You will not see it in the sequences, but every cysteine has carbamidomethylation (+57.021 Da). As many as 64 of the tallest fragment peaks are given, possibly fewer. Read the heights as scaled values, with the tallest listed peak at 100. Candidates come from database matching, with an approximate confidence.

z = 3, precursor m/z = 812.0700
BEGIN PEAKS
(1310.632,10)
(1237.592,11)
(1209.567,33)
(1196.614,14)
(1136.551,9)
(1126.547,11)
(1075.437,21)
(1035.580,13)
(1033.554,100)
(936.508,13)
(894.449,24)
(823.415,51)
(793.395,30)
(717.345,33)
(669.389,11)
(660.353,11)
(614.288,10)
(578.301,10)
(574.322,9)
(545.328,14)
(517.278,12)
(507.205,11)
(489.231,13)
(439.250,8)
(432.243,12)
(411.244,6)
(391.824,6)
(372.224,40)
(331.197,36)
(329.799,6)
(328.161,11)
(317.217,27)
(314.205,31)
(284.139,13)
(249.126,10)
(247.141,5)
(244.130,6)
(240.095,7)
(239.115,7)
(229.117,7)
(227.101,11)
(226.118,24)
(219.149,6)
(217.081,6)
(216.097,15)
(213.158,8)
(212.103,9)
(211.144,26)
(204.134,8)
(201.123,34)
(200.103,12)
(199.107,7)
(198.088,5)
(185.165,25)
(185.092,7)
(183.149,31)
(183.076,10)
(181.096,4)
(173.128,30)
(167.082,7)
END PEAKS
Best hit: AQQIHSQTSQQYPLYDLDLGK with an M+1 precursor [high, 90%]
Modifications: none | Chemical formula: C107H165N29O36 | Monoisotopic mass: 2432.1972 Da | Explained intensity: 43% | Cleavages seen: 14 of 20 | Taxon: Homo sapiens | Neutral mass: 2433.188 Da (M+1 peak)
Fragment assignments:
BEGIN PEAKS
(1310.632,10) "?"
(1237.592,11) "b_11+"
(1209.567,33) "?"
(1196.614,14) "y_10+"
(1136.551,9) "?"
(1126.547,11) "?"
(1075.437,21) "?"
(1035.580,13) "?"
(1033.554,100) "y_9+"
(936.508,13) "y_8+"
(894.449,24) "b_8+"
(823.415,51) "y_7+"
(793.395,30) "b_7+"
(717.345,33) "int(PLYDLD)"
(669.389,11) "?"
(660.353,11) "y_6+"
(614.288,10) "?"
(578.301,10) "b_5+"
(574.322,9) "?"
(545.328,14) "y_5+"
(517.278,12) "y_9++"
(507.205,11) "int(YDLD)"
(489.231,13) "int(PLYD)"
(439.250,8) "?"
(432.243,12) "y_4+"
(411.244,6) "?"
(391.824,6) "?"
(372.224,40) "?"
(331.197,36) "?"
(329.799,6) "?"
(328.161,11) "b_3+"
(317.217,27) "y_3+"
(314.205,31) "?"
(284.139,13) "?"
(249.126,10) "?"
(247.141,5) "?"
(244.130,6) "?"
(240.095,7) "?"
(239.115,7) "?"
(229.117,7) "?"
(227.101,11) "?"
(226.118,24) "?"
(219.149,6) "?"
(217.081,6) "?"
(216.097,15) "?"
(213.158,8) "?"
(212.103,9) "?"
(211.144,26) "?"
(204.134,8) "y_2+"
(201.123,34) "?"
(200.103,12) "b_2+"
(199.107,7) "?"
(198.088,5) "?"
(185.165,25) "?"
(185.092,7) "?"
(183.149,31) "?"
(183.076,10) "b_2-NH3+"
(181.096,4) "?"
(173.128,30) "?"
(167.082,7) "?"
END PEAKS

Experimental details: Sample: Homo sapiens. Recorded for this sample: material: colon mucosa biopsy (sigmoid); clinical group: ulcerative colitis (non-inflamed tissue); method: nanoLC C18, Q Exactive Plus, positive DDA, label-free. For digestion, trypsin was used. The peptide ions were fragmented by HCD.